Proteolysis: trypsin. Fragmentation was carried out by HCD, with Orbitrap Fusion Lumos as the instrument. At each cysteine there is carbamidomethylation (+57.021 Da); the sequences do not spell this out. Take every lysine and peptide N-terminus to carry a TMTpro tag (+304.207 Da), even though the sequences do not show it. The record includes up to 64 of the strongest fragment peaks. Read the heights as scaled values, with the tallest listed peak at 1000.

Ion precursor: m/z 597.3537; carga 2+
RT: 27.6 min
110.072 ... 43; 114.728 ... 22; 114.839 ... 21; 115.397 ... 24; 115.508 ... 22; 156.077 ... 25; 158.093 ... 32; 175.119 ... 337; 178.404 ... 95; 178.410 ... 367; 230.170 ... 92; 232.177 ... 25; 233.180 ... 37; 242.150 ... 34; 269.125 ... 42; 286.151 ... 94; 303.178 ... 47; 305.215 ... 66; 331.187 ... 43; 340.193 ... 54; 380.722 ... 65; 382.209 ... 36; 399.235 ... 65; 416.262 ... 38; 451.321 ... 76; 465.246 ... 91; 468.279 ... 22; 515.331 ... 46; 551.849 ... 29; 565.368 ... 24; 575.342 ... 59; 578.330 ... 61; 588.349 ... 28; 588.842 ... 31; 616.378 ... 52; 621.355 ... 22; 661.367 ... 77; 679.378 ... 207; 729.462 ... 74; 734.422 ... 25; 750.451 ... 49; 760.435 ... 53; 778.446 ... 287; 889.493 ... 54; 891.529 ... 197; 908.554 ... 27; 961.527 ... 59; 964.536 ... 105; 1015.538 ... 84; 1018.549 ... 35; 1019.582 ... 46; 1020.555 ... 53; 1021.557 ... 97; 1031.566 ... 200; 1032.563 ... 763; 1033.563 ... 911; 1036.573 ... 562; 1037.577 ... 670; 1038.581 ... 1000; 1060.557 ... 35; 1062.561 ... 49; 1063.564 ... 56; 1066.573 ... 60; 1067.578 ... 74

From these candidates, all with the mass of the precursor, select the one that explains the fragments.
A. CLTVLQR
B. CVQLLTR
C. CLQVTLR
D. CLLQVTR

(A)

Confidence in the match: near certain
What each peak is:
  175.119 y1
  303.178 y2
  416.262 y3
  515.331 y4
  616.378 y5
  729.462 y6
  465.246 b1
  578.330 b2
  679.378 b3
  778.446 b4
  891.529 b5
  1019.582 b6
  158.093 y1-NH3
  286.151 y2-NH3
  399.235 y3-NH3
  661.367 b3-H2O
  760.435 b4-H2O
  750.451 a4
  588.349 parent-H2O++
  588.842 parent-NH3++
  305.215 tag ion